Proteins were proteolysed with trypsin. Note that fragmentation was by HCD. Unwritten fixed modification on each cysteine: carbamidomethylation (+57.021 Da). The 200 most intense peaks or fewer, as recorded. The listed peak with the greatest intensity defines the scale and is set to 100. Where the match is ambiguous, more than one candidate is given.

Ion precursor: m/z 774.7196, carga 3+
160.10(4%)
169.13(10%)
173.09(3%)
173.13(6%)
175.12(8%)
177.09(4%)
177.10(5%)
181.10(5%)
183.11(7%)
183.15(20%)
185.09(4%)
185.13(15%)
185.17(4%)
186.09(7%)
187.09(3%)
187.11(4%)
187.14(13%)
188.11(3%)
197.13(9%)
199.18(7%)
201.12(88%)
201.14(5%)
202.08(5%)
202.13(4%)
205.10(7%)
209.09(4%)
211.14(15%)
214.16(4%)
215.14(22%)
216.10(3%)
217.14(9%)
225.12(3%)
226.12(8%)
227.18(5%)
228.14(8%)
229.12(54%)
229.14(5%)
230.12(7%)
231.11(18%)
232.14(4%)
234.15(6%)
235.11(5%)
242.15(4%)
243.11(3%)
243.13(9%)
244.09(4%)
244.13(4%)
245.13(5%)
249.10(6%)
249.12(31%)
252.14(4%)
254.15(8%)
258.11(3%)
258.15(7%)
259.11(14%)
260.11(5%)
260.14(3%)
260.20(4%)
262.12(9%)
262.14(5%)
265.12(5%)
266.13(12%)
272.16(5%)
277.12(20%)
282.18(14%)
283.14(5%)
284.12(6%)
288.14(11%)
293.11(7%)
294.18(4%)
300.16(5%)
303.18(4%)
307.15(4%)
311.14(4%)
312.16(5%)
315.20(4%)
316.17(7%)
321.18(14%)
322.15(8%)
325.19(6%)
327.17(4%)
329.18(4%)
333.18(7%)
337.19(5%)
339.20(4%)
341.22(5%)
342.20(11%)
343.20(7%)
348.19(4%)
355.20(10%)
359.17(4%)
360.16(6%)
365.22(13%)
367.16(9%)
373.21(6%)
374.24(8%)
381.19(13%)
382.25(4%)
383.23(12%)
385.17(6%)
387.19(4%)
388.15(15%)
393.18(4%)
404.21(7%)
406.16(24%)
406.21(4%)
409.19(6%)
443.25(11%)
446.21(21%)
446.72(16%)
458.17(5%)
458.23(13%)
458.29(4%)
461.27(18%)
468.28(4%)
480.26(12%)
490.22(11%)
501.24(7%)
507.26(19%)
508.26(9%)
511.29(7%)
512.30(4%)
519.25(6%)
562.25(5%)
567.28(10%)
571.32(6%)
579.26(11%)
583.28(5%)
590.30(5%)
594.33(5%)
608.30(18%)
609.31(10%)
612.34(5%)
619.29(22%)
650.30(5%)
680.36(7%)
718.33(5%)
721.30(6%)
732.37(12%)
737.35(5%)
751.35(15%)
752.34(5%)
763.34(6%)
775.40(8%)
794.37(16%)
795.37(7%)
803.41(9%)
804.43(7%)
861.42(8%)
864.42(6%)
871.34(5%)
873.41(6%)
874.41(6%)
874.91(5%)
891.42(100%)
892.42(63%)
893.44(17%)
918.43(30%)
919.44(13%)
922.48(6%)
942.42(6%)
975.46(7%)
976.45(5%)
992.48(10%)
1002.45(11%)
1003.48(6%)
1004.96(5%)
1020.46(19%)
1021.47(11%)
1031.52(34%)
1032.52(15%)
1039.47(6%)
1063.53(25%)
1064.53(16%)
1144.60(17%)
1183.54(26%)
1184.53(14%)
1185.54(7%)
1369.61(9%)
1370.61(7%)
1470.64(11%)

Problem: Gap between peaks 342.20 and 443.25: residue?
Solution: Subtraction gives 101.05, which matches the residue mass of threonine (T) (101.05).

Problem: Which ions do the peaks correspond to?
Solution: a2 at 201.12, a2 M+1 at 202.13, internal GAP at 226.12, b2 at 229.12, y2 at 234.15, y4-H2O^2+ at 245.13, internal ITG-H2O at 254.15, internal ITG at 272.16, internal API at 282.18, internal EPG at 284.12, y3 at 321.18, internal TGAP at 327.17, internal GAPI at 339.20, b3 at 342.20, internal ITGA at 343.20, internal ATW at 359.17, internal PIAT at 383.23, internal PGET at 385.17, b4 at 443.25, y8^2+ at 446.21, y8^2+ M+1 at 446.72, y4 at 507.26, y4 M+1 at 508.26, b6 at 571.32, y5-H2O at 590.30, y5 at 608.30, y5 M+1 at 609.31, internal PIATWY at 732.37, y6 at 737.35, y7 at 794.37, y7 M+1 at 795.37, y8-H2O at 873.41, y8-H2O M+1 at 874.41, y8 at 891.42, y8 M+1 at 892.42, y9-H2O at 1002.45, y9 at 1020.46, y9 M+1 at 1021.47, y10 at 1183.54, y11 at 1369.61, y11 M+1 at 1370.61, y12 at 1470.64

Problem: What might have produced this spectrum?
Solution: DIITGAPIATWYEPGETWSSK, confident

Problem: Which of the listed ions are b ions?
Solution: b2, b3, b4 and b6.